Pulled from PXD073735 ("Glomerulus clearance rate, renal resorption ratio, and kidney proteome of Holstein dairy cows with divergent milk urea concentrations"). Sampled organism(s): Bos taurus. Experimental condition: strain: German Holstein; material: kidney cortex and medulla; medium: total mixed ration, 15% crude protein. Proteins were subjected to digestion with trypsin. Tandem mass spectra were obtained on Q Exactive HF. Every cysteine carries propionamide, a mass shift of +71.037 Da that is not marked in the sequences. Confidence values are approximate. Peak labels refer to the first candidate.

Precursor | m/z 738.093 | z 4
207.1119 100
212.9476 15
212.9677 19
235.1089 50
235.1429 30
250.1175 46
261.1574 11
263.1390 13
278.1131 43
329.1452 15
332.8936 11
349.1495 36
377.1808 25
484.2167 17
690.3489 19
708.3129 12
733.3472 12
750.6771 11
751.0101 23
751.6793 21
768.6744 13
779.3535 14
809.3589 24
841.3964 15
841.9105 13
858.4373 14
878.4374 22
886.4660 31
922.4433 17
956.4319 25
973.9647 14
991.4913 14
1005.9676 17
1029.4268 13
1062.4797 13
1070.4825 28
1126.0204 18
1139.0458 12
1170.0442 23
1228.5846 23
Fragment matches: {"261.1574": "y(2)", "708.3129": "y(5)", "809.3589": "y(6)", "922.4433": "y(7)", "841.3964": "y(13)^2+", "956.4319": "y(15)^2+", "1005.9676": "y(16)^2+", "1070.4825": "y(17)^2+", "1170.0442": "y(19)^2+", "235.1089": "b(2)", "349.1495": "b(3)", "973.9647": "y(16)-CH4SO^2+", "1126.0204": "y(18)-NH3^2+", "1062.4797": "b(18)-NH3^2+", "207.1119": "a(2)", "235.1429": "int YV-CO", "250.1175": "int YN-CO", "263.1390": "int YV", "278.1131": "int YN", "329.1452": "int AQE", "377.1808": "int NYV"}
Putative peptide: AYNYVAQEVDDYHAFQILTHM(ox)YNK
Match confidence: fairly high, 90%
Modified residues: oxidation on M21
Chemical formula: C134H189N33O41S
Calculated mass: 2948.3439 Da
Intensity explained: 65%
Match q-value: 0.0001
Protein match: UDP-glucose ceramide glucosyltransferase-like 1 (UGGT1, A0AAA9TE87)
Protein positions: 554-577
Observed mass: 2948.343 Da
Stretches of unproven order: A1-Y2, Y4-V5, A6-Q7, Y12-I17, H20-Y22, N23-K24